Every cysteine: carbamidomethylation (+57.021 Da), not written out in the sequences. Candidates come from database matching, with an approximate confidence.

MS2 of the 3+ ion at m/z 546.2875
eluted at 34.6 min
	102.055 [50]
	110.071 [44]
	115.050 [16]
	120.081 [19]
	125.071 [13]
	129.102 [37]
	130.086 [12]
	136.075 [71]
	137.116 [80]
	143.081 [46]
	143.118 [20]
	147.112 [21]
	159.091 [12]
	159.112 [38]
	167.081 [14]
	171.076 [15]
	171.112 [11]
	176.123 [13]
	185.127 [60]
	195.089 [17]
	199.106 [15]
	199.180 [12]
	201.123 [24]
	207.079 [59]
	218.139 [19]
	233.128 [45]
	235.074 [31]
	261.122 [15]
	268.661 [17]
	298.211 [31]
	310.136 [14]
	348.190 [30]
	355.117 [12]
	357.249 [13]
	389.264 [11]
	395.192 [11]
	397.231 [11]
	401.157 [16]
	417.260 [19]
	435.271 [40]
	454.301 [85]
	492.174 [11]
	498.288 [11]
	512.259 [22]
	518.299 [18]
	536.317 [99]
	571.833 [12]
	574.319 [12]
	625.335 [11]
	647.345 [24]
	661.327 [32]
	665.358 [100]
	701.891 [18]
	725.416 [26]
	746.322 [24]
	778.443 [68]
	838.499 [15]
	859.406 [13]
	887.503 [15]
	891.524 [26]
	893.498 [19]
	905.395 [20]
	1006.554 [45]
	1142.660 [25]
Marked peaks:
y1	185.13
y2	298.21
y3	435.27
y3 2+	218.14
y4	536.32
y4 2+	268.66
y5	665.36
y6	778.44
y7	891.52
y8	1006.55
y9	1142.66
y9 2+	571.83
y11 2+	701.89
b2	235.07
b6	746.32
b7	859.41
y3-H2O	417.26
y5-H2O	647.35
b2-CH4SO	171.08
a2	207.08
internal-PY-CO	233.13
internal-PY	261.12
internal-PYK(+8)	397.23
internal-PYK(+8)D	512.26
imm E	102.06
imm H	110.07
imm Y	136.08
Putative peptide: M(ox)SPYK(+8)DILETHLR(+10) - 99%
Elemental formula: C59[13C]12H115N13[15N]6O22S | Calculated mass: 1635.8409 Da | Error: -0.2 ppm | Bonds covered: 10 of 12 | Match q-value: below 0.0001 | Organism: Homo sapiens | Precursor neutral mass: 1635.841 Da | Order not fixed by the main ion series: M1-S2, P3-Y4

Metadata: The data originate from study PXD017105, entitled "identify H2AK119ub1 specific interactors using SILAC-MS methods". Sample organism: Homo sapiens. Sample details: strain: HEK293T; material: nuclear extract pull-down; extract: mononucleosome pull-down, in-gel digest; bait: H2AK119ub1 mononucleosome and unmodified H2A mononucleosome mixed. Proteins were subjected to digestion with trypsin. Instrument used: Q Exactive. Fragmentation used: HCD.